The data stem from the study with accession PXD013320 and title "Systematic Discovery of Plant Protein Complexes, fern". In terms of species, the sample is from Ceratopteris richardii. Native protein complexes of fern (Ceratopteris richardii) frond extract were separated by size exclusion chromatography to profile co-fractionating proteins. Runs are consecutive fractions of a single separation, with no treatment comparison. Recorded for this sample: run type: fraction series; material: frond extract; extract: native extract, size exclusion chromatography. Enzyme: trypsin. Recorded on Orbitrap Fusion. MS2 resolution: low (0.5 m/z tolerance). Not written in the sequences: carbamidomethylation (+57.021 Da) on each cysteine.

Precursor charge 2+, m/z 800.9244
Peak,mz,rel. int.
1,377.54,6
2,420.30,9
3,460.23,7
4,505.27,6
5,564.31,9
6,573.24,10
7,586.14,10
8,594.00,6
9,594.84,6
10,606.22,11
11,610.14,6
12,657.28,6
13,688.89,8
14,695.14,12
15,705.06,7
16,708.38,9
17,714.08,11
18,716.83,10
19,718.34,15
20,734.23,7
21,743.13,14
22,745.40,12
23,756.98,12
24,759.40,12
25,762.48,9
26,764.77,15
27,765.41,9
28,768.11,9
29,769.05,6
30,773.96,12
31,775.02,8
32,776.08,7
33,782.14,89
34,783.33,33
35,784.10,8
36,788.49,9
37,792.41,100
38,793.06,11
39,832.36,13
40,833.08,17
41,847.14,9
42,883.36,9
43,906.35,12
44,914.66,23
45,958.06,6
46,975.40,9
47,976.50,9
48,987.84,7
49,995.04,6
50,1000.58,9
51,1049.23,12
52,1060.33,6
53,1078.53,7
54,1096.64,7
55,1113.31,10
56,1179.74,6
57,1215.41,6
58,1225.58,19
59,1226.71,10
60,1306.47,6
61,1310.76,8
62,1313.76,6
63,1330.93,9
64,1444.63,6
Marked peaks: 505.27 [y4], 718.34 [y6 +NV], 847.14 [y7 +E], 1060.33 [y9 +NV], 1444.63 [y13], 883.36 [b8], 1096.64 [b10 +NV], 1225.58 [b11 +E], 1313.76 [y12-H2O], 1078.53 [b10-H2O], 714.08 [b13++ or y13-H2O++], 792.41 [parent-H2O++], 1226.71 [b11 isotope]
Best hit: RLASINVENVESNR [99%]
Formula: C65H113N23O24; Theoretical neutral mass: 1599.8329 Da; Error: +0.9 ppm; Intensity explained: 27%; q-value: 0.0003; Protein match: Fructose-bisphosphate aldolase (KP509_28G014000, A0A8T2R9S8); Location: 39-52; Residues the ladder does not order: L2-I5, N6-V7, N9-V10, S12-R14